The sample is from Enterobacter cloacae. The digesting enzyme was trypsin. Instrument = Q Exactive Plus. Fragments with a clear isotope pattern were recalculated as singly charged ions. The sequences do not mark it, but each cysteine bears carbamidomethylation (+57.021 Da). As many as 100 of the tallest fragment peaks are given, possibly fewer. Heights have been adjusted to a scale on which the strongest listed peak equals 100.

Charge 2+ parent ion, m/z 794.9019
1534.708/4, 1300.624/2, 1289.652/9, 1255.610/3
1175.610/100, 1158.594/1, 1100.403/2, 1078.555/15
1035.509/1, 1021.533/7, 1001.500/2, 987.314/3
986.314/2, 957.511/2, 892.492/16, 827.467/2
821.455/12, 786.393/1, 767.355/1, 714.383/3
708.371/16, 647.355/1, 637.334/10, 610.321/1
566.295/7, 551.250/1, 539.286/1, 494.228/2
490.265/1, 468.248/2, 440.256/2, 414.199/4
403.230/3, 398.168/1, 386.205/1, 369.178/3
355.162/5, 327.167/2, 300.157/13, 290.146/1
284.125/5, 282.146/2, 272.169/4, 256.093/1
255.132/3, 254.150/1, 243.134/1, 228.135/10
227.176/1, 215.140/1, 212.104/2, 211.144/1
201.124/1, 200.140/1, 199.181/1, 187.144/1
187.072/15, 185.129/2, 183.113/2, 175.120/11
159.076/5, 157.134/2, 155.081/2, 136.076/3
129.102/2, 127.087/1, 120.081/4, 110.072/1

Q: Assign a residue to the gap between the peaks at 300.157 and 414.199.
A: The gap comes to 114.042. The residue that fits is asparagine (N), residue mass 114.043.

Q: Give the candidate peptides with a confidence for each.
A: DALNPGEALAAYIDR
Assignment confidence: firm
Alternative assignments: none

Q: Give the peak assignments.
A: 1175.610: y11 | 708.371: y6 | 892.492: y8 | 1078.555: y10 | 187.072: b2 | 300.157: b3 | 821.455: y7 | 175.120: y1 | 228.135: int LN | 637.334: y5 | 1289.652: y12 | 566.295: y4 | 1021.533: y9 | 159.076: a2 | 284.125: int PGE | 355.162: int PGEA | 414.199: b4 | 136.076: Y immonium | 403.230: y3 | 468.248: int PGEAL | 157.134: int AL-CO | 185.129: int AL | 155.081: int PG | 282.146: b3-H2O | 494.228: b5-NH3 | 212.104: int NP | 127.087: int PG-CO | 290.146: y2 | 386.205: y3-NH3 | 551.250: b6-NH3 | 398.168: int NPGE | 786.393: precursor-NH3^2 | 200.140: int LN-CO | 1158.594: y11-NH3 | 539.286: int PGEALA

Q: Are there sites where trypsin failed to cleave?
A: No missed sites.